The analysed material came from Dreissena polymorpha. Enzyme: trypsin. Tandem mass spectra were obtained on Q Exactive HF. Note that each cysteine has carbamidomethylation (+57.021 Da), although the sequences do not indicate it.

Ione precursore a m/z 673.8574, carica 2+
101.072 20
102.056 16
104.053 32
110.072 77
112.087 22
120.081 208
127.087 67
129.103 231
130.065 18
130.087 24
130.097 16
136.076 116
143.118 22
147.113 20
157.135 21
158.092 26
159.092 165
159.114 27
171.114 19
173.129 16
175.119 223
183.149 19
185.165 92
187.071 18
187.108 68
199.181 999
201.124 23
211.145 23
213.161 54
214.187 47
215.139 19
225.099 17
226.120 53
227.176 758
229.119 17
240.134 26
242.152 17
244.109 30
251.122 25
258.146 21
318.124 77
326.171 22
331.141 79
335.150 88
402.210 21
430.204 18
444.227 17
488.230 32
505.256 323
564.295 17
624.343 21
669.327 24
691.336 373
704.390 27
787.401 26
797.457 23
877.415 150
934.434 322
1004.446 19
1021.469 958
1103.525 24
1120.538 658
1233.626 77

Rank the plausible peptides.
1. LLVSGWWGLCR: firm

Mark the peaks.
immonium R-17 112.09; GL-28 internal 143.12; y1-17 158.09; immonium W 159.09; VS-28 internal 159.11; GL internal 171.11; y1 175.12; LV-28 internal 185.17; VS internal 187.11; a2 199.18; LV internal 213.16; b2 227.18; GW internal 244.11; y2-17 318.12; SGW internal 331.14; y2 335.15; y4-17 488.23; y4 505.26; y5 691.34; y6 877.42; y7 934.43; y8-17 1004.45; y8 1021.47; y9 1120.54; y10 1233.63

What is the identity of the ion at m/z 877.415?
What appears at m/z 877.415 is y6, namely the last 6 residues (WWGLCR), charge 1+.

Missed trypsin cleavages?
No missed sites.